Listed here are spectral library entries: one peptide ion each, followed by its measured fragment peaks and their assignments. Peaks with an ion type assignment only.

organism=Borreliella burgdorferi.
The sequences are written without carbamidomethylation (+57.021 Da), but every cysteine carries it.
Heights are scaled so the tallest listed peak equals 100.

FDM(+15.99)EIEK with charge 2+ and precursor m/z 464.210
84.044   12.8 <imm(E-H2O)>
84.081   42.3 <imm(K-NH3)>
86.096   79.1 <imm(L/I)>
102.055   20.8 <imm(E)>
120.081   100.0 <imm(F)>
129.102   75.2 <y1-H2O>
130.086   25.9 <y1-NH3>
147.113   32.4 <y1>
235.108   9.1 <a2>
258.145   11.5 <y2-H2O>
276.155   9.6 <y2>
389.239   7.6 <y3>
601.319   8.1 <y5-CH4SO>
665.318   10.6 <y5>
716.346   20.1 <y6-CH4SO>
780.345   20.9 <y6>
P(correct): 0.99